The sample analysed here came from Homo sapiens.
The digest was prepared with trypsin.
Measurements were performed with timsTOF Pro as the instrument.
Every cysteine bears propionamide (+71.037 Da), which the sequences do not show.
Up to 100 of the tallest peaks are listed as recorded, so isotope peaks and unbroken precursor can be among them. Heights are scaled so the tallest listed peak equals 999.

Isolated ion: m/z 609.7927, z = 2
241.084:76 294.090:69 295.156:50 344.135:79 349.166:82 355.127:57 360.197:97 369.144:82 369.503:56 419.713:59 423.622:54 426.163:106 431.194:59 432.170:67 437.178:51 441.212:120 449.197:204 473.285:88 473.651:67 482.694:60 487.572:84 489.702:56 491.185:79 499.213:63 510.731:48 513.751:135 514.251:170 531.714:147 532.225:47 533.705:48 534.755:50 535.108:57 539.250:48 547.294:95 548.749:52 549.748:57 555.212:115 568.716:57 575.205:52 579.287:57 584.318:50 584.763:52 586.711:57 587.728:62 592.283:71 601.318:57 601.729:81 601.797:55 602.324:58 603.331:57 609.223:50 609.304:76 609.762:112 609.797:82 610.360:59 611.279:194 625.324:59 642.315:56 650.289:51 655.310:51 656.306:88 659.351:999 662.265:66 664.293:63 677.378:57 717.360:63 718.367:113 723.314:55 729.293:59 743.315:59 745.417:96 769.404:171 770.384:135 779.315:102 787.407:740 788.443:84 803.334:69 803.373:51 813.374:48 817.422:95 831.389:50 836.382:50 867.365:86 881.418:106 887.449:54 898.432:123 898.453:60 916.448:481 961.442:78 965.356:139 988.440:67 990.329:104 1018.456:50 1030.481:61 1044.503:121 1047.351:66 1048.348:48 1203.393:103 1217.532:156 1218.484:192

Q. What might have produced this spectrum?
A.
#1 SSQEQGELQGR	confident

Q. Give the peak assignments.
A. 360.197 y3; 432.170 b4; 473.285 y4; 513.751 y9-H2O²⁺; 514.251 y9-NH3²⁺; 584.318 y5-H2O; 602.324 y5; 642.315 y6-NH3; 659.351 y6; 769.404 y7-H2O; 770.384 y7-NH3; 787.407 y7; 898.432 y8-H2O; 916.448 y8; 1044.503 y9

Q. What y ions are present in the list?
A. y3, y4, y5, y6, y7, y8 and y9.

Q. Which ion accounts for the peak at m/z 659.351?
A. The ion y6 accounts for m/z 659.351: the last 6 residues (GELQGR), charge 1+.